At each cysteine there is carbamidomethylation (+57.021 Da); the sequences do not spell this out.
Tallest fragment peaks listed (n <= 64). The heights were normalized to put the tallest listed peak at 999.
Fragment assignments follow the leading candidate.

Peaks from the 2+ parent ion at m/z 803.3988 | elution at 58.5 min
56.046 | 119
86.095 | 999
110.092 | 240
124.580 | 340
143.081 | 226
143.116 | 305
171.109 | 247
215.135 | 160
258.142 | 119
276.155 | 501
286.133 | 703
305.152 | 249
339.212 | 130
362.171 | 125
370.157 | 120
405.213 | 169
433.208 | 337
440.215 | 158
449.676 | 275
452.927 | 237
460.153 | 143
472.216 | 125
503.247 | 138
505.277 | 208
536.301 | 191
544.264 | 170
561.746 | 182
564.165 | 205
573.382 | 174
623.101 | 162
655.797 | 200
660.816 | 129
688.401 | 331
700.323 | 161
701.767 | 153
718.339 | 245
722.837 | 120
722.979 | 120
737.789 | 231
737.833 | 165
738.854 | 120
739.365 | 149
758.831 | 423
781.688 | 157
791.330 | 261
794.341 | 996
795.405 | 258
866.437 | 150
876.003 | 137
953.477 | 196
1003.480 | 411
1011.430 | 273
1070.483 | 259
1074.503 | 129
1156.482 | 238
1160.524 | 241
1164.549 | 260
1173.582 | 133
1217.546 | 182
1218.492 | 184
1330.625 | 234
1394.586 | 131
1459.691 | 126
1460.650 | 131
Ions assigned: immonium L/I 86.10; b3 286.13; y2 276.16; y8 1003.48; b4 433.21; a2 143.12; b10 1070.48; b2 171.11; y12(2+) 718.34; b12 1330.63; y4 536.30; b11 1217.55; a4 405.21; y7 866.44; y10 1173.58; y9 1074.50; y11(2+) 660.82; b13 1459.69; internal VDF 362.17; a3 258.14
Top candidate: AVDFVAHQSDFLEK
Assignment confidence: very strong, 99%
Close rivals: -
Molecular formula: C73H108N18O23
Share of listed intensity explained: 38%
Bond coverage: 10 of 13
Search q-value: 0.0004
Stretches of unproven order: A1-V2, Q8-D10

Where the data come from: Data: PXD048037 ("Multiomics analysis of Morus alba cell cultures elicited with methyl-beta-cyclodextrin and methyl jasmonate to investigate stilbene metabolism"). The sample under study is from Morus alba. The sample: material: suspension culture cells; extract: total protein, phenol extraction, tryptic digest. Digestion of the proteins employed trypsin. Instrument used: 6550 iFunnel Q-TOF LC/MS. Fragmentation used: CID.